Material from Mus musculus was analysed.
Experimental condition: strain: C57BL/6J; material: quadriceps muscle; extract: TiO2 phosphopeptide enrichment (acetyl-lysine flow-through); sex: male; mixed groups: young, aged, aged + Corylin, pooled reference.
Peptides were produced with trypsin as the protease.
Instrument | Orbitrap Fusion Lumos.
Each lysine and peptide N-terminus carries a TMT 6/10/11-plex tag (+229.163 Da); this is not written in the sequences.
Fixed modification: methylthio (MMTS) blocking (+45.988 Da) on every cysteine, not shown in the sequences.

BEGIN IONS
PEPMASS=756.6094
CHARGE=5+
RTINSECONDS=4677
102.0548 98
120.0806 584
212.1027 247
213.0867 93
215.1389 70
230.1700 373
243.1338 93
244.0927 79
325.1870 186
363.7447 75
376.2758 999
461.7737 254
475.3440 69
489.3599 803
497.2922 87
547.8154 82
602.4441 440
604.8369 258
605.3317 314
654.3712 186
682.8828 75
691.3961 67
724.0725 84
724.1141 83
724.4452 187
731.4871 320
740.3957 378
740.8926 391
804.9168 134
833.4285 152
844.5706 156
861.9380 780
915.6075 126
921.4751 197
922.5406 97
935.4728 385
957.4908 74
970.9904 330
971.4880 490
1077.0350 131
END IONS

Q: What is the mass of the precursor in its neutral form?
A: The m/z less the proton mass (1.00728), all multiplied by 5, is 3778.011 Da.

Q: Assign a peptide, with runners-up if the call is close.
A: YGKDATNVGDEGGFAPNILENNEALELLK (near certain)

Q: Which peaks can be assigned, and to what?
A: E immonium at 102.05 | F immonium at 120.08 | PN internal at 212.10 | LE-CO internal at 215.14 | cleaved tag at 230.17 | LE internal at 243.13 | EN internal at 244.09 | PNI internal at 325.19 | y1 at 376.28 | b4++ at 461.77 | y2 at 489.36 | b5++ at 497.29 | b6++ at 547.82 | y3 at 602.44 | b7++ at 604.84 | b8++ at 654.37 | b9++ at 682.88 | y4 at 731.49 | b10++ at 740.40 | b10++ isotope at 740.89 | b11++ at 804.92 | b12++ at 833.43 | y5 at 844.57 | b13++ at 861.94 | y6 at 915.61 | b4 at 922.54 | b14++ at 935.47 | b15++ at 970.99 | b15++ isotope at 971.49

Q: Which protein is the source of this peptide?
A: Beta-enolase (Eno3, P21550), residues 200 to 228.